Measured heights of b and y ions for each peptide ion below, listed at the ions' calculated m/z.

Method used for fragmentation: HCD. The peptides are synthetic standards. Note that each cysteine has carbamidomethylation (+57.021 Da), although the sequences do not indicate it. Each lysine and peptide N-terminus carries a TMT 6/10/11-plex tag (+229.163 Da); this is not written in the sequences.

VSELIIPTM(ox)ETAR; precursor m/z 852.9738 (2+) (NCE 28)
175.119	17	y(1)
246.156	4	y(2)
329.239	62	b(1)
347.204	15	y(3)
416.271	15	b(2)
476.246	4	y(4)
545.313	44	b(3)
658.397	47	b(4)
771.481	71	b(5)
884.565	100	b(6)
934.466	18	y(8)
1047.550	13	y(9)
1160.634	11	y(10)
1289.677	3	y(11)
1358.744	3	b(10)
1376.709	16	y(12)

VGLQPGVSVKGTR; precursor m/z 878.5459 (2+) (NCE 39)
175.119	23	y(1)
329.239	72	b(1)
333.188	10	y(3)
386.260	85	b(2)
499.344	86	b(3)
565.348	17	y(9)^2
627.403	93	b(4)
629.377	4	y(10)^2
690.446	9	y(4)
712.456	6	b(10)^2
714.430	7	y(12)^2
781.477	8	b(6)
789.514	7	y(5)
791.490	6	b(12)^2
880.545	9	b(7)
967.577	7	b(8)
975.615	7	y(7)
1032.636	9	y(8)
1129.689	100	y(9)
1257.748	17	y(10)
1427.853	27	y(12)

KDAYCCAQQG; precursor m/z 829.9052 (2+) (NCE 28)
204.098	9	y(2)
332.156	4	y(3)
548.797	4	b(5)^2
563.224	3	y(5)
587.428	3	b(1)
628.812	13	b(6)^2
664.331	27	b(7)^2
702.455	15	b(2)
723.255	3	y(6)
728.360	100	b(8)^2
773.492	5	b(3)
792.389	91	b(9)^2
936.555	8	b(4)
957.355	3	y(8)
1096.586	5	b(5)
1256.617	3	b(6)
1327.654	8	b(7)

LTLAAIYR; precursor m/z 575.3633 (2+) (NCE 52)
175.119	100	y(1)
338.182	16	y(2)
343.254	48	b(1)
444.302	64	b(2)
451.266	6	y(3)
522.303	5	y(4)
557.386	62	b(3)
593.341	5	y(5)
628.423	66	b(4)
699.460	15	b(5)
706.425	2	y(6)
807.472	2	y(7)

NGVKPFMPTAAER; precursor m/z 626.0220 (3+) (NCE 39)
175.119	99	y(1)
304.162	8	y(2)
344.213	30	b(1)
375.199	6	y(3)
401.235	25	b(2)
429.284	100	b(4)^2
446.236	9	y(4)
477.810	5	b(5)^2
500.303	34	b(3)
547.283	8	y(5)
551.345	90	b(6)^2
616.865	85	b(7)^2
644.336	65	y(6)
665.391	4	b(8)^2
688.882	22	y(10)^2
715.915	34	b(9)^2
738.416	8	y(11)^2
751.434	20	b(10)^2
766.926	12	y(12)^2
775.377	15	y(7)
786.952	14	b(11)^2
851.474	27	b(12)^2
857.561	7	b(4)
922.445	11	y(8)
1019.498	76	y(9)
1232.723	4	b(7)
1376.756	7	y(10)

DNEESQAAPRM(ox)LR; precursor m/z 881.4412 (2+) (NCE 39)
175.119	82	y(1)
288.203	41	y(2)
345.197	100	b(1)
435.238	5	y(3)
459.240	41	b(2)
523.282	9	y(9)^2
587.803	9	y(10)^2
588.283	82	b(3)
664.326	36	b(10)^2
688.392	5	y(5)
709.346	73	y(12)^2
717.325	91	b(4)
794.385	9	b(12)^2
804.357	27	b(5)
932.416	41	b(6)
1003.453	55	b(7)
1074.490	73	b(8)
1327.644	5	b(10)

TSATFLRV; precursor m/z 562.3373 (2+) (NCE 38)
118.086	4	y(1)
274.187	7	y(2)
331.218	19	b(1)
387.271	3	y(3)
418.250	11	b(2)
489.287	23	b(3)
503.798	56	b(7)^2
534.340	5	y(4)
590.335	77	b(4)
635.388	6	y(5)
706.425	10	y(6)
737.403	100	b(5)
793.457	29	y(7)
850.487	32	b(6)

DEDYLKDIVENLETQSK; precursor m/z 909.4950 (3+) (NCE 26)
345.197	11	b(1)
376.276	23	y(1)
463.308	26	y(2)
474.240	6	b(2)
589.267	37	b(3)
591.366	14	y(3)
611.840	15	b(6)^2
669.353	100	b(7)^2
692.414	39	y(4)
725.895	38	b(8)^2
752.330	5	b(4)
775.429	43	b(9)^2
821.457	32	y(5)
839.951	40	b(10)^2
865.414	6	b(5)
896.972	45	b(11)^2
931.535	7	y(12)^2
934.541	14	y(6)
953.514	29	b(12)^2
988.077	3	y(13)^2
1018.035	32	b(13)^2
1048.584	22	y(7)
1068.559	11	b(14)^2
1069.609	32	y(14)^2
1127.123	5	y(15)^2
1132.589	10	b(15)^2
1176.105	5	b(16)^2
1177.626	22	y(8)
1191.644	9	y(16)^2
1276.695	27	y(9)
1337.699	4	b(7)
1389.779	19	y(10)
1450.783	3	b(8)
1504.806	6	y(11)
1792.937	2	b(11)

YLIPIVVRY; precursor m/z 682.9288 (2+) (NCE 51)
338.182	5	y(2)
393.234	84	b(1)
437.251	2	y(3)
506.318	100	b(2)
536.319	2	y(4)
619.402	92	b(3)
649.403	2	y(5)
716.454	3	b(4)
746.456	7	y(6)
829.539	6	b(5)
859.540	2	y(7)
972.624	3	y(8)